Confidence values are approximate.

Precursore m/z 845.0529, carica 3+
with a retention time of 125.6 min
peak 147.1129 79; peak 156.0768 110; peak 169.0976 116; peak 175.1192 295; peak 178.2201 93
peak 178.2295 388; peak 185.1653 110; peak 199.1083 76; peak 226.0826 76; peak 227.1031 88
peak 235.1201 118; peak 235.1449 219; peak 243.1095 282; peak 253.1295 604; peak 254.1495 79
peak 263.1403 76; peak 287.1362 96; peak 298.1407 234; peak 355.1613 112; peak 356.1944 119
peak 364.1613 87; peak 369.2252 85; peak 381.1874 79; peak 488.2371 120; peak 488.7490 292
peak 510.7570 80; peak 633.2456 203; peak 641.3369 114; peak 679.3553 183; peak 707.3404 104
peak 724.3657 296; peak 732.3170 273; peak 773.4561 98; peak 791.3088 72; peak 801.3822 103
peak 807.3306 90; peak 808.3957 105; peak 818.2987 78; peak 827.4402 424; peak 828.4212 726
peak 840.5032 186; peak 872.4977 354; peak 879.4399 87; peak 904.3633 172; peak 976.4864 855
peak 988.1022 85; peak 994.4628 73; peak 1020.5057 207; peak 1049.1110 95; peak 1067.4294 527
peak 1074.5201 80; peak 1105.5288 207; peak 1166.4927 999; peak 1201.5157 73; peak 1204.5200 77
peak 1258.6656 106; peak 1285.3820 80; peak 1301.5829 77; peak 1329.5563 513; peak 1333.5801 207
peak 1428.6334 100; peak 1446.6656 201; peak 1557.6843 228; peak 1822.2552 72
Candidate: NSMYHVGDYVYVEPAEANLQPH [almost certain, 99%]
Modified residues: none | Monoisotopic mass: 2532.1380 Da | Mass error: -0.4 ppm | Share of listed intensity explained: 53% | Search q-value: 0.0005 | Protein's organism: Mus musculus
Peak annotations: 156.0768 y(1)+ +H | 253.1295 y(2)+ +P | 381.1874 y(3)+ +Q | 679.3553 y(6)+ +ANL | 808.3957 y(7)+ +E | 879.4399 y(8)+ +A | 976.4864 y(9)+ +P | 488.7490 y(9)++ | 1105.5288 y(10)+ +E | 633.2456 b(5)+ | 732.3170 b(6)+ +V | 904.3633 b(8)+ +GD | 1067.4294 b(9)+ +Y | 1166.4927 b(10)+ +V | 1329.5563 b(11)+ +Y | 1428.6334 b(12)+ +V | 1557.6843 b(13)+ +E | 235.1201 y(2)-H2O+ | 364.1613 y(3)-NH3+ | 169.0976 PA internal | 199.1083 EP-CO internal | 227.1031 EP internal | 235.1449 YV-CO internal | 263.1403 YV internal | 298.1407 EPA internal | 356.1944 NLQ internal

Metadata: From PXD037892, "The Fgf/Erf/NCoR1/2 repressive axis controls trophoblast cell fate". The sample was prepared from Mus musculus. Conditions of this sample: strain: TSGFP trophoblast stem cell line; material: trophoblast stem cells; genotype: Tbl1x-3xFlag overexpression; treatment: PD0325901; dose: 3 µM; extract: anti-FLAG co-immunoprecipitation of nuclear extract, on-bead digest; method: Orbitrap Fusion Lumos. Proteolysis: trypsin. Fragmentation: HCD.